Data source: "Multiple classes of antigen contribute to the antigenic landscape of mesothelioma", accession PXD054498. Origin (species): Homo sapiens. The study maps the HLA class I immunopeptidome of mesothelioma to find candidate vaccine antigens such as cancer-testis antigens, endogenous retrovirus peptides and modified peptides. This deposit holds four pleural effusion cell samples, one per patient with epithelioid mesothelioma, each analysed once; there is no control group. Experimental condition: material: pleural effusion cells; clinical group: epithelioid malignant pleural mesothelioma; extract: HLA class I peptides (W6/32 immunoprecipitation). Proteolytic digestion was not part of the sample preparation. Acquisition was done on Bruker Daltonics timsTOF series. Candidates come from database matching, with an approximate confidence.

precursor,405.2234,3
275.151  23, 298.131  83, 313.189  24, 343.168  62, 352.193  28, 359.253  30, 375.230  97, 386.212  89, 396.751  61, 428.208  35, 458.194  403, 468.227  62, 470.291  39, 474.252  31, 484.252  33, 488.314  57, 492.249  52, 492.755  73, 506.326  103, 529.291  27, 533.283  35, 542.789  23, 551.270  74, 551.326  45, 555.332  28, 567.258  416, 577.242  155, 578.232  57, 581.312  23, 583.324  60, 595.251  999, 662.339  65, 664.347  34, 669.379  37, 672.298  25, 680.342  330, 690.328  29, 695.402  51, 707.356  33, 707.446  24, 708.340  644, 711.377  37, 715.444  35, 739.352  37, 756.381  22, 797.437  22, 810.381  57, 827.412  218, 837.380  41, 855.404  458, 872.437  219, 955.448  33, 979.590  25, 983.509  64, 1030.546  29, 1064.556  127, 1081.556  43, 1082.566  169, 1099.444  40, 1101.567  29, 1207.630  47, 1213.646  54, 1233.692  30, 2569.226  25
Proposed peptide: [Acetyl]-GSRDHLFKVL
Probability: 99%
Modifications: acetylation on the N-terminus
Share of listed intensity explained: 73%
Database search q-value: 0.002
From protein: Ras-related protein Rab-7L1 (RAB29, O14966)
Residues: 2-11
Measured neutral mass: 1212.648 Da
Marked peaks:
595.25: b5
708.34: b6
855.40: b7
567.26: a5
458.19: b4
680.34: a6
827.41: a7
1082.57: b9
577.24: b5-H2O
1064.56: b9-H2O
506.33: y4
375.23: int FKV
298.13: b5++
983.51: b8
343.17: b3
488.31: y4-H2O
578.23: b5-NH3
1213.65: p
492.25: b8++
837.38: b7-H2O
533.28: b9-NH3++
428.21: b7++
359.25: y3
690.33: b6-H2O